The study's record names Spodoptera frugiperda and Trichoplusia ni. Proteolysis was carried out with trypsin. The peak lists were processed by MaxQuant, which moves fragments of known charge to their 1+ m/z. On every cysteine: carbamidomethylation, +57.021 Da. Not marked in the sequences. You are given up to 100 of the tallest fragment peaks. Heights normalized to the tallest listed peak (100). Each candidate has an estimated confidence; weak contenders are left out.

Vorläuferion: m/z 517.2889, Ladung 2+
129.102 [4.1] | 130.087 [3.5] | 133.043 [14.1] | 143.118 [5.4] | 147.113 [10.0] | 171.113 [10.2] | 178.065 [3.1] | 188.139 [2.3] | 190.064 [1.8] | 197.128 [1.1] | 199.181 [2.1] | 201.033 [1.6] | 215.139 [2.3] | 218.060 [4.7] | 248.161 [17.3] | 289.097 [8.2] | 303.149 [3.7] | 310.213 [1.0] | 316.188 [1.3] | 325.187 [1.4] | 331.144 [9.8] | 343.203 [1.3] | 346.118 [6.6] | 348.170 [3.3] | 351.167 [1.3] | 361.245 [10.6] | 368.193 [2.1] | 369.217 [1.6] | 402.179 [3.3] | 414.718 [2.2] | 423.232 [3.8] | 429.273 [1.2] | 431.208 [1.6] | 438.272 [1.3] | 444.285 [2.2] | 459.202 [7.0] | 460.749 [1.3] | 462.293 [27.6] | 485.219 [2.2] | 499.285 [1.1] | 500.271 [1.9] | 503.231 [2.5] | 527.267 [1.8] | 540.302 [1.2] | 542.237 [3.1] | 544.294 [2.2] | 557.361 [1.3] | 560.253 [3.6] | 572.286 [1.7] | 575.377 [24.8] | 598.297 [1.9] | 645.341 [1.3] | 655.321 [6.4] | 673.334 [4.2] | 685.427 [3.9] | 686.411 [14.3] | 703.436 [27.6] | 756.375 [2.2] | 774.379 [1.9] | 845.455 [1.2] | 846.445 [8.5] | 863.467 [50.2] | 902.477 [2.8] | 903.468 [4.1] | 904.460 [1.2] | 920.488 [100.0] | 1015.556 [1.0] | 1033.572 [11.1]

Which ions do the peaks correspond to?
147.113 = y(1) +K, 248.161 = y(2) +T, 361.245 = y(3) +L, 462.293 = y(4) +T, 575.377 = y(5) +I, 703.436 = y(6) +Q, 863.467 = y(7) +C, 920.488 = y(8) +G, 460.749 = y(8)++, 171.113 = b(2) +LG, 331.144 = b(3) +C, 459.202 = b(4) +Q, 572.286 = b(5) +I, 673.334 = b(6) +T, 129.102 = y(1)-H2O, 130.087 = y(1)-NH3, 444.285 = y(4)-H2O, 557.361 = y(5)-H2O, 685.427 = y(6)-H2O, 686.411 = y(6)-NH3, 845.455 = y(7)-H2O, 846.445 = y(7)-NH3, 423.232 = y(7)-H2O++, 902.477 = y(8)-H2O, 903.468 = y(8)-NH3, 655.321 = b(6)-H2O, 143.118 = a(2), 303.149 = a(3), 431.208 = a(4), 544.294 = a(5), 645.341 = a(6), 1033.572 = p, 190.064 = int(GC-CO), 197.128 = int(IT-H2O), 215.139 = int(IT), 218.060 = int(GC), 289.097 = int(CQ), 316.188 = int(TLT), 346.118 = int(GCQ), 402.179 = int(CQI), 429.273 = int(ITLT), 503.231 = int(CQIT), 133.043 = C(cam) immonium

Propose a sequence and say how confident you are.
1. LGCQITLTK, secure, 99%

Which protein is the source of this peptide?
SFRICE_016891 (SFRICE_016891, A0A2H1WER5, Spodoptera frugiperda), residues 133 to 141 (other genes whose proteins hold it: 6).

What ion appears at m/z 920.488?
m/z 920.488 is y(8): the last 8 residues (GCQITLTK), charge 1+.

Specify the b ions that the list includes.
b2, b3, b4, b5 and b6.

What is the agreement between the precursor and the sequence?
Error in ppm: -0.5 (calculated m/z 517.2892).